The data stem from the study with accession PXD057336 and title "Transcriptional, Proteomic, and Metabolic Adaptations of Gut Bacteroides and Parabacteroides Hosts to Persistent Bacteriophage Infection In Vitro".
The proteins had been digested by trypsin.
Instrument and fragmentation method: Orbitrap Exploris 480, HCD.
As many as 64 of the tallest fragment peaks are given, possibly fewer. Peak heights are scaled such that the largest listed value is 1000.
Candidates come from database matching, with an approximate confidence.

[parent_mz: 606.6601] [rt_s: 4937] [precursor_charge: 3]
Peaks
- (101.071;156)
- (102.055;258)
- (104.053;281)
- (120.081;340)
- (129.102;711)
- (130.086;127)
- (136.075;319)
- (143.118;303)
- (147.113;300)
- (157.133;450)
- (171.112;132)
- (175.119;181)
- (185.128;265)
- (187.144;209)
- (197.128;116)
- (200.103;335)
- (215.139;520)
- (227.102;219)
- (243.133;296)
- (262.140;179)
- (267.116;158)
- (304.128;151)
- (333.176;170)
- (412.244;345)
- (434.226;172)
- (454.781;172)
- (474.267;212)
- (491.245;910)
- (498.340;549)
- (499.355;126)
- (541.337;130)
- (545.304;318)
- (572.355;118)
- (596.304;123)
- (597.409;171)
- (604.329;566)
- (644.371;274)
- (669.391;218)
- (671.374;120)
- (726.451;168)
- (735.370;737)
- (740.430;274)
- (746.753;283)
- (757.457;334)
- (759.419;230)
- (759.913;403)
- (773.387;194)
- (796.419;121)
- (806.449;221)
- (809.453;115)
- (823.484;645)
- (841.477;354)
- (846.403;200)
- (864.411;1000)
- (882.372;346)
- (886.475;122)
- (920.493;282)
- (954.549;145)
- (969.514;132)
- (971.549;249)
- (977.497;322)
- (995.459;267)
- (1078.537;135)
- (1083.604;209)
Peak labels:
* 147.113 = y1
* 262.140 = y2
* 333.176 = y3
* 434.226 = y4
* 491.245 = y5
* 604.329 = y6
* 735.370 = y7
* 864.411 = y8
* 977.497 = y9
* 1078.537 = y10
* 171.112 = b2
* 541.337 = b5
* 669.391 = b6
* 740.430 = b7
* 841.477 = b8
* 1083.604 = b10
* 129.102 = y1-H2O
* 130.086 = y1-NH3
* 846.403 = y8-H2O
* 143.118 = a2
* 101.071 = imm(Q)
* 102.055 = imm(E)
* 104.053 = imm(M)
Sequence: GLKLEQATIEMLGTADK
Reliability: near certain, 99%
Other candidates: none
Mods: none; Molecular formula: C78H136N20O27S; Theoretical neutral mass: 1816.9605 Da; Error: -1.1 ppm; Explained intensity: 43%; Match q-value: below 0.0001; Residues whose order the peaks leave open: G1-L2, K3-E5
Apparently also in the isolation window: EIDVLVAGIER [z=2] - y1 175.119, b2 243.133, y4 474.267, y5 545.304, y6 644.371, y7 757.457, y9 971.549